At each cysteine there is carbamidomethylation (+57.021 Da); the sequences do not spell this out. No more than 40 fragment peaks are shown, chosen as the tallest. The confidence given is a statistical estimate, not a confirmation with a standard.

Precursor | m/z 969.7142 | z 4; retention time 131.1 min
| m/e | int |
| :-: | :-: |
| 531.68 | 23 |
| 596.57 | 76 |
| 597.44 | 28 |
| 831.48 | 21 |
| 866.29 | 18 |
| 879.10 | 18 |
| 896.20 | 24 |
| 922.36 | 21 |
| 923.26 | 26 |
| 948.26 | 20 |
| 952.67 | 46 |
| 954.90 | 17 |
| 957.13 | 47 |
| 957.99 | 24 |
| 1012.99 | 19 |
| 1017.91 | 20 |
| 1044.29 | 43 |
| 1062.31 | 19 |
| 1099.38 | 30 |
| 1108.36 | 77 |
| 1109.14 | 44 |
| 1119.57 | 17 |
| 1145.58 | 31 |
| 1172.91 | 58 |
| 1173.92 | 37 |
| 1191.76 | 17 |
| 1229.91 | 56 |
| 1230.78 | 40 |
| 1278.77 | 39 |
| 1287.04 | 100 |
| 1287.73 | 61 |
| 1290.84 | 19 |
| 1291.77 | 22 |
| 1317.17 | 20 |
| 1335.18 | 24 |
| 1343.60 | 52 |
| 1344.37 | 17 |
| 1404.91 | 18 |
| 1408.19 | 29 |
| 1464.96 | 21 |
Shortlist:
1) TEHNHDSQLEINNEEELLTLFDEEGNEVLYR[+10.0083]K[+8.0142] (prob. 90%)
Modifications: a heavy SILAC label on R31 and a heavy SILAC label on K32; Matched intensity: 44%; Stretches of unproven order: T1-L9, E15-L18, T19-N26, E27-K32
Fragment annotation:
y21 2+	1287.04
y18 2+	1108.36
b10 2+	596.57
y19 2+	1172.91
y20 2+	1229.91
y22 2+	1343.60
y23 2+	1408.19
b15 2+ or y22 3+	896.20
b9 2+	531.68
y7-NH3 or y15 2+	922.36
b14 2+	831.48
b26 3+	1017.91
b9	1062.31
y14 2+	866.29

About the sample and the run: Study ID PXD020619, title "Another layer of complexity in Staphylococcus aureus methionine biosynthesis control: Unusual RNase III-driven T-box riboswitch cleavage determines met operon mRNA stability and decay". The sample originates from Staphylococcus aureus subsp. aureus str. Newman. enzyme=trypsin. MS/MS fragmentation: CID. Fragment masses are of low resolution, good to about 0.5 m/z.